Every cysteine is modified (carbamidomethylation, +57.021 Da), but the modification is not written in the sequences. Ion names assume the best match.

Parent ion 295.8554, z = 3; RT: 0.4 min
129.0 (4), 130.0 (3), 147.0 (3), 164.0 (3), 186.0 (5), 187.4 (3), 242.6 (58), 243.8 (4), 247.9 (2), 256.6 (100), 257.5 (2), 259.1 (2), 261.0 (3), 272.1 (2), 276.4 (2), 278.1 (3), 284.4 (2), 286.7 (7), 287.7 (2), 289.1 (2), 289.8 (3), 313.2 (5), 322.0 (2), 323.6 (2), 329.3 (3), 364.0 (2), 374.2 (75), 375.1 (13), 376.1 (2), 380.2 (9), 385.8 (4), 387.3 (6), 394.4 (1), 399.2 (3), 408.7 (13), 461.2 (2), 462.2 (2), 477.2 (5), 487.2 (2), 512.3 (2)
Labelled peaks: 256.6 [b5 2+]; 374.2 [y3]; 375.1 [y3 isotope]; 313.2 [b6 2+]; 186.0 [b2]; 399.2 [b4]; 261.0 [y2]; 147.0 [y1]; 487.2 [y4]; 512.3 [b5]
Hits:
* GKNVLINK: 0.95
Molecular formula: C39H72N12O11
Monoisotopic mass: 884.5444 Da
Share of listed intensity explained: 58%
Backbone bonds with an ion: 5 of 7
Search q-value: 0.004
Protein: Calreticulin (Calr, P14211)
Position in protein: 152-159
Species: Mus musculus

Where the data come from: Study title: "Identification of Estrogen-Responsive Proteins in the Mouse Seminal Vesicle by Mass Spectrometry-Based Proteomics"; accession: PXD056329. Species of origin: Mus musculus. The sample: strain: CD-1; material: seminal vesicle; health: orchidectomized; treatment: vehicle (corn oil); time: 5 days daily injection, 24 h after last dose. Digestion: trypsin. Run on LTQ Orbitrap Velos. Low-resolution MS/MS; allow 0.5 m/z on fragment masses.